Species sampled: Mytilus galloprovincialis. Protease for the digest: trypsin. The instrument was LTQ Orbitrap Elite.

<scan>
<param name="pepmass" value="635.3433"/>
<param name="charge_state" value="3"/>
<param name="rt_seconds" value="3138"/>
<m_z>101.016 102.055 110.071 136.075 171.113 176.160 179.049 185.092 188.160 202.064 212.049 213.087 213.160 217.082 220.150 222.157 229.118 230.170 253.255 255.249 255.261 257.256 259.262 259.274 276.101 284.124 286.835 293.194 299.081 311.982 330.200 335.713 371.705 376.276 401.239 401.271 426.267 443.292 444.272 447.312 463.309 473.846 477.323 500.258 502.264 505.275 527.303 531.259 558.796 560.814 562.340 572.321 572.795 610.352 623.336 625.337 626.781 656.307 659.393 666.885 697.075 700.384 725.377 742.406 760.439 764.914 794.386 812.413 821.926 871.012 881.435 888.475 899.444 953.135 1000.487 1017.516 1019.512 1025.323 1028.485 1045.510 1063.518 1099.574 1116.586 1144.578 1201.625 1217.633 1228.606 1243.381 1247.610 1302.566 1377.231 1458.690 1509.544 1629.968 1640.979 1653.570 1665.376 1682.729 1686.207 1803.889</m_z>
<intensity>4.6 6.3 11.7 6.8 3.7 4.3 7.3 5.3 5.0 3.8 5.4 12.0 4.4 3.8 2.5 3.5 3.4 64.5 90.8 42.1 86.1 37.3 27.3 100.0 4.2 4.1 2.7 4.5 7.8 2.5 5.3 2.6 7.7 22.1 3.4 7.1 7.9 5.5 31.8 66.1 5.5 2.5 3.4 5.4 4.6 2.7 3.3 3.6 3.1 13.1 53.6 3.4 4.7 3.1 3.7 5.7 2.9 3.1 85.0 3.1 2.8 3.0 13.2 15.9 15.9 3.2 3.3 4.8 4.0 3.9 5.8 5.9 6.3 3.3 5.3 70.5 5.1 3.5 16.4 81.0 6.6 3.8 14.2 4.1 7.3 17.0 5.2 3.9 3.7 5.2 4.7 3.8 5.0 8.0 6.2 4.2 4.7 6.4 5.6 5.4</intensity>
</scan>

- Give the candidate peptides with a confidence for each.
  {"(tmt)-GRPSDSSEVTPDAK(tmt)": "high, 99%"}

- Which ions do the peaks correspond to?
  102.06 is imm(E) | 230.17 is intact tag | 284.12 is internal-PDA | 330.20 is y4(2+) | 371.71 is b5(2+) | 376.28 is y1 | 426.27 is b2-17 | 443.29 is b2 | 447.31 is y2 | 562.34 is y3 | 572.80 is b9(2+) | 610.35 is b4-17 | 659.39 is y4 | 725.38 is b5-17 | 742.41 is b5 | 760.44 is y5 | 812.41 is b6-17 | 899.44 is b7-17 | 1017.52 is a8 | 1028.49 is b8-17 | 1045.51 is b8 | 1116.59 is a9 | 1144.58 is b9 | 1228.61 is b10-17

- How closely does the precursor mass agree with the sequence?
  The m/z calculates to 635.3424, so the error is +1.5 ppm.

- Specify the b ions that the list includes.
  b2, b5, b8 and b9.

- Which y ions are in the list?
  y1, y2, y3, y4 and y5.

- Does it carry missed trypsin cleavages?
  The peptide contains none.